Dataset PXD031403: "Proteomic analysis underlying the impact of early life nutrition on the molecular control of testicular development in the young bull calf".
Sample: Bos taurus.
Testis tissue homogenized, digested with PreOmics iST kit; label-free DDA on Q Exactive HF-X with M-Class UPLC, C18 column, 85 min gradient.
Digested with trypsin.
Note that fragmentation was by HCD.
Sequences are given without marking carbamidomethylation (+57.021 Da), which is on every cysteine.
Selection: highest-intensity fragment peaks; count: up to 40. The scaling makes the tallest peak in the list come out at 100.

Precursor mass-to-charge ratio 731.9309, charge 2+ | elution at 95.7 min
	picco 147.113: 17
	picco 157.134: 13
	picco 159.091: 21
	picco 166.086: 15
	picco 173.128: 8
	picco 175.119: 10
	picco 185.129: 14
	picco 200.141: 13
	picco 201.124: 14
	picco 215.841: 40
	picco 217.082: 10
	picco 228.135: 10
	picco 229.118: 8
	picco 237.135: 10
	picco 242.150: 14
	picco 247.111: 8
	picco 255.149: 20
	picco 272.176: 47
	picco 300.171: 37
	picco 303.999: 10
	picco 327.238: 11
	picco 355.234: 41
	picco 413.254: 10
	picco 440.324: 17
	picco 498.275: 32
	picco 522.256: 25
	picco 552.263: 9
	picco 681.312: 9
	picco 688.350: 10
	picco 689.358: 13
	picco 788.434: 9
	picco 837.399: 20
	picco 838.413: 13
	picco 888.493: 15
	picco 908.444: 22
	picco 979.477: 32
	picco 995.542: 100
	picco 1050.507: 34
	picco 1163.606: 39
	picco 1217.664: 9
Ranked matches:
1. AILGLPPLPEDSIK [good, 90%]
PTMs: none
Molecular formula: C68H115N15O20
Monoisotopic mass: 1461.8443 Da
Cleavages seen: 5 of 13
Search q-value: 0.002
Protein match: Striatin-interacting protein 1 (STRIP1, Q0P5J8)
Location: 313-326
Species: Bos taurus
Measured neutral mass: 1461.847 Da
Ions assigned:
147.113 → y1
157.134 → a2
185.129 → b2
327.238 → a4
355.234 → b4
498.275 → y9++
688.350 → y6
995.542 → y9
Probably mixed in: WLLAAAGVEFEEK, 2+, precursor 731.88. Ions: b2 300.171, b3 413.254, y4 552.263, y5 681.312, y7 837.399, y9 979.477, y10 1050.507